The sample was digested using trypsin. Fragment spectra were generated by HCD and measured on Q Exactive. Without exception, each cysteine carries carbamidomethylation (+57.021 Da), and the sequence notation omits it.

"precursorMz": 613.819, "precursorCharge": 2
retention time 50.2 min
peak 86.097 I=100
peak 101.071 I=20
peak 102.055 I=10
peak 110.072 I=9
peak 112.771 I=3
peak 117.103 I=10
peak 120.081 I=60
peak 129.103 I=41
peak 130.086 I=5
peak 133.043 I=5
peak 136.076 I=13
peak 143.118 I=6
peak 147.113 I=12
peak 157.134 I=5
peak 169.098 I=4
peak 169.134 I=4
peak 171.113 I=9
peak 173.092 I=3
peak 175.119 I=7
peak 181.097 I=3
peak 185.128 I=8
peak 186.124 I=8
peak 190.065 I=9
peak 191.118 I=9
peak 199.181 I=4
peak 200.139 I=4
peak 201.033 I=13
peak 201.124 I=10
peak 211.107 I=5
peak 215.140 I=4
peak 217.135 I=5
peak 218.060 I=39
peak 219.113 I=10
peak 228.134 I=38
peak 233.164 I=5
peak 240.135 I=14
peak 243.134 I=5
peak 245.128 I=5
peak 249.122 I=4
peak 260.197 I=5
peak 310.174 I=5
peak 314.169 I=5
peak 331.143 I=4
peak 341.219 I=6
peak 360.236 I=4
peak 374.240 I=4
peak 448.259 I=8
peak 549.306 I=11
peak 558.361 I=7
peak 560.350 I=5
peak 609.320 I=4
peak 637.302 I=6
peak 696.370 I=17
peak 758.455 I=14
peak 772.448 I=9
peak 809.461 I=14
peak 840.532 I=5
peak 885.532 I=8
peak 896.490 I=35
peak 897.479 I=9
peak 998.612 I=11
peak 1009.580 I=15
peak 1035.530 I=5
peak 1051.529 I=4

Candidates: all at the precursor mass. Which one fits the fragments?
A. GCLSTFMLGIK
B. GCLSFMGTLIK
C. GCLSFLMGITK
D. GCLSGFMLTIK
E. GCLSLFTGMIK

E

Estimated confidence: secure
Fragment matches:
86.097	immonium L/I
120.081	immonium F
129.103	y1-H2O
130.086	y1-NH3
133.043	immonium C(cam)
147.113	y1
190.065	a2
201.124	int LS
218.060	b2
249.122	int FT
260.197	y2
331.143	b3
448.259	y4
549.306	y5
696.370	y6
809.461	y7
896.490	y8
1009.580	y9